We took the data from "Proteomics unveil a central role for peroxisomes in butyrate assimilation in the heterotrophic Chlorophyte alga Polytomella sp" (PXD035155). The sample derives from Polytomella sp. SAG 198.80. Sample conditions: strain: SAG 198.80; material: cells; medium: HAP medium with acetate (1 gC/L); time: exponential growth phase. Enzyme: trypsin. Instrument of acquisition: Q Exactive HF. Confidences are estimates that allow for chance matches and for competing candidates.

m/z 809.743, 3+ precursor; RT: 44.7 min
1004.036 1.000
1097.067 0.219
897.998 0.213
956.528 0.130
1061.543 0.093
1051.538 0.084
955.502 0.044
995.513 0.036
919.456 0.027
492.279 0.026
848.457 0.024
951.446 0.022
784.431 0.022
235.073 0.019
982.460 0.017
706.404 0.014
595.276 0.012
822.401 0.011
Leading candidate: SM(+15.99)ADPDVQNILRDPVMQNVLR (very likely, 90%)
Intensity explained: 89%; Protein match: STI1 domain-containing protein (PPAR00522_LOCUS22116, A0A7S0VN33); Location: 542-562; Precursor neutral mass: 2426.207 Da
Peak annotations:
956.528  y8+
784.431  y13++
848.457  y14++
897.998  y15++
955.502  y16++
1004.036  y17++
1061.543  y18++
1097.067  y19++
235.073  b2+
995.513  y17-NH3++